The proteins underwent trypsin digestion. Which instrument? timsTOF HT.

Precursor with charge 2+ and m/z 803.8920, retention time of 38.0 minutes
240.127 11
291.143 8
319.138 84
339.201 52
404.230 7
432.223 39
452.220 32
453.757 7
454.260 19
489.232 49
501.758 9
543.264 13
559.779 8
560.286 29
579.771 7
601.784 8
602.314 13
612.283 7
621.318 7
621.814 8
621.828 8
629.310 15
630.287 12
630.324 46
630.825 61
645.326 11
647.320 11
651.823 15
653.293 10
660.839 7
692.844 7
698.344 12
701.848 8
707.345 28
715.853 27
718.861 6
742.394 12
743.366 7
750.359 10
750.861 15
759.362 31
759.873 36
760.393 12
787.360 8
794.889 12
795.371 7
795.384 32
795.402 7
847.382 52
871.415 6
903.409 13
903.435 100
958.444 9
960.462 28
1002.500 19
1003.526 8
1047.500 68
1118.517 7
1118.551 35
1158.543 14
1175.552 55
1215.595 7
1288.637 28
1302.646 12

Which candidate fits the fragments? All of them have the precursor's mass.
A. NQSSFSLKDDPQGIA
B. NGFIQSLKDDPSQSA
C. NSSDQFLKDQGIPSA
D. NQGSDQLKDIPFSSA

B, i.e. NGFIQSLKDDPSQSA. Matched b and y ions stand at 1 for A, 19 for B, 3 for C and 4 for D.

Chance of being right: 99%
Explained peaks: 319.138 (b3+), 1047.500 (y10+), 1175.552 (y11+), 847.382 (y8+), 489.232 (y5+), 432.223 (b4+), 1118.551 (b10+), 759.362 (b14++), 560.286 (b5+), 1288.637 (y12+), 960.462 (y9+), 707.345 (b13-NH3++), 715.853 (b13++), 629.310 (b6-H2O+), 651.823 (b12++), 750.861 (b14-NH3++), 1158.543 (y11-NH3+), 543.264 (b5-NH3+), 794.889 (p-H2O++), 1302.646 (b12+), 630.287 (b6-NH3+), 742.394 (b7-H2O+), 760.393 (b7+), 647.320 (b6+), 750.359 (b14-H2O++), 291.143 (a3+), 1003.526 (b9+), 559.779 (b10++), 743.366 (b7-NH3+), 1215.595 (b11+), 404.230 (a4+), 795.371 (p-NH3++), 579.771 (y11-NH3++)